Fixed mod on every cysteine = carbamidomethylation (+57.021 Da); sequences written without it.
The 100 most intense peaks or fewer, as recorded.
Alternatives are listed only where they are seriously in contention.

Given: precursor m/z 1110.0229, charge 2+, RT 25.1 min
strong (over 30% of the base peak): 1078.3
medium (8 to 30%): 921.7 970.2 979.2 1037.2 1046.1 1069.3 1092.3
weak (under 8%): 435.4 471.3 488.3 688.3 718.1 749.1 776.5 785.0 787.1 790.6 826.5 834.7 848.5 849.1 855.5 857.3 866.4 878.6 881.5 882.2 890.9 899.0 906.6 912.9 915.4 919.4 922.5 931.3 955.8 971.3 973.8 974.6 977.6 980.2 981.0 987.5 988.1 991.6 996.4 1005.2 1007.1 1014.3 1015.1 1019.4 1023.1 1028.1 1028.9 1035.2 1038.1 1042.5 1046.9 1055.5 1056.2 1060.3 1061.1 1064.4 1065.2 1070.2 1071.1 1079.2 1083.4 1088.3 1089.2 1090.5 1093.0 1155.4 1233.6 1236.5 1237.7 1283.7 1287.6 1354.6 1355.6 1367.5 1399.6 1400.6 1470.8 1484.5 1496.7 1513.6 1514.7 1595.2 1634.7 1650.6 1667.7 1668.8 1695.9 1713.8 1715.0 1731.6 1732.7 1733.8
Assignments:
m/z 488.3: y4
m/z 866.4: b14(2+)
m/z 921.7: y15(2+)
m/z 970.2: y16-H2O(2+)
m/z 979.2: y16(2+)
m/z 987.5: b16(2+)
m/z 1037.2: b17(2+)
m/z 1399.6: y11
m/z 1400.6: y11 13C
m/z 1513.6: y12
m/z 1514.7: y12 13C
m/z 1713.8: y14
m/z 1731.6: b14
m/z 1732.7: b14 13C
Rank 1: M[Oxidation]DDKTVNYGQERYDEIVK (99%)
Elemental formula: C94H147N25O35S
Calculated monoisotopic mass: 2218.0212 Da
Backbone bonds with an ion: 8 of 17
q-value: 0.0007
Precursor neutral mass: 2218.031 Da

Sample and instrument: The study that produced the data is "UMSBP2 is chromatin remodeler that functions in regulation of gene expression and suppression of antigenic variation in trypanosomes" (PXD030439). Species: Trypanosoma brucei. Conditions of this sample: material: cell lysate; treatment: affinity pull-down with TbUMSBP2 bait; extract: high-salt eluate, SDS-PAGE gel band, tryptic digest. Proteins were cut into peptides with trypsin. For these measurements the instrument was LTQ Orbitrap and fragmentation was done by CID. The fragment scans are low resolution (about ±0.5 m/z).